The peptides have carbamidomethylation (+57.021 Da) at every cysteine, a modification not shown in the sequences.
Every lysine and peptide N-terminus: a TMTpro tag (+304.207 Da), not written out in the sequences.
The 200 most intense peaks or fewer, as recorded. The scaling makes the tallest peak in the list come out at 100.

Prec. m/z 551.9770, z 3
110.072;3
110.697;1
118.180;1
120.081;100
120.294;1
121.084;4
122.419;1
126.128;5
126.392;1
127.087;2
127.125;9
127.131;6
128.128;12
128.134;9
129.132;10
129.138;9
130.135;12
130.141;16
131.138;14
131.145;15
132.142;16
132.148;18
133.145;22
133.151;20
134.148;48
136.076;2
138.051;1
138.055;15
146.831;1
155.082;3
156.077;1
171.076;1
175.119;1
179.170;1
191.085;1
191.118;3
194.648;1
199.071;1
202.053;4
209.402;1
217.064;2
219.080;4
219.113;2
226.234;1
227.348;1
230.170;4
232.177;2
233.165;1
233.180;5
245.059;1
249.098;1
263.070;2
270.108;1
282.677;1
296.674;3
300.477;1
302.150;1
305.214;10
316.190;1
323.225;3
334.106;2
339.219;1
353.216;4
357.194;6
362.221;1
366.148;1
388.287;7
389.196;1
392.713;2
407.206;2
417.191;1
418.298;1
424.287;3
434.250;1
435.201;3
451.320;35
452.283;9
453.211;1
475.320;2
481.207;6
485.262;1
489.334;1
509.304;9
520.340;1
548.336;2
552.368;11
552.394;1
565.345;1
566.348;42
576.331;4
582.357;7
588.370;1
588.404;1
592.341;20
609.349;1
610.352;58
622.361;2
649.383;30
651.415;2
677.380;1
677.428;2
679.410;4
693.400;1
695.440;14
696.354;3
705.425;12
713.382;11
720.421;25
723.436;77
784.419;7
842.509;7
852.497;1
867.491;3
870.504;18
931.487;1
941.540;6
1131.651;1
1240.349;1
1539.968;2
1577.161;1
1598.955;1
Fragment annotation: immonium F (120.081), immonium F isotope (121.084), tag reporter (126.128), tag reporter (127.125), tag reporter (127.131), tag reporter (128.128), tag reporter (128.134), tag reporter (129.132), tag reporter (129.138), tag reporter (130.135), tag reporter (130.141), tag reporter (131.138), tag reporter (131.145), tag reporter (132.142), tag reporter (132.148), tag reporter (133.145), tag reporter (133.151), tag reporter (134.148), int(AM(+15.99)-CO) (191.085), int(FA-CO) (191.118), int(AM(+15.99)) (219.080), int(FA) (219.113), int(M(+15.99)D) (263.070), tag ion (305.214), int(AM(+15.99)D) (334.106), y3²⁺ (357.194), int(FAM(+15.99)) (366.148), y4²⁺ (392.713), a1 (424.287), y1 (451.320), b1 (452.283), b2 (509.304), y2-H2O (548.336), y2 (566.348), a3 (582.357), b3-H2O (592.341), b3 (610.352), y3-CH4SO (649.383), a4 (695.440), y3-NH3 (696.354), b4-H2O (705.425), y3 (713.382), y4-CH4SO (720.421), b4 (723.436), y4 (784.419), a5 (842.509), b5-H2O (852.497), y5-CH4SO (867.491), b5 (870.504), y5 (931.487), b6 (941.540)
Matches:
  FGTLFAM(+15.99)DK, probability 99%
Elemental formula: C64[13C]14H122N12[15N]4O20S
Precursor mass error: -0.1 ppm
Intensity explained: 85%
Neutral mass: 1652.909 Da
Residues the ladder does not order: none

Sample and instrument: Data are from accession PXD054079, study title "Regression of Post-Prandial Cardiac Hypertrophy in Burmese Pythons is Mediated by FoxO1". organism=Python bivittatus. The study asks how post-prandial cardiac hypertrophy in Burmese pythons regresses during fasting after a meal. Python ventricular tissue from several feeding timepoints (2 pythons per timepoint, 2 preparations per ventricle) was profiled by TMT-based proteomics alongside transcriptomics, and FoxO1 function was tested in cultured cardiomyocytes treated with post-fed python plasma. Sample conditions: material: heart ventricle tissue; mixed: pooled feeding timepoints (TMT multiplex). Protease: trypsin. Instrument used: Q Exactive HF-X. Fragment m/z values are singly charged equivalents where a charge could be assigned, and as recorded otherwise.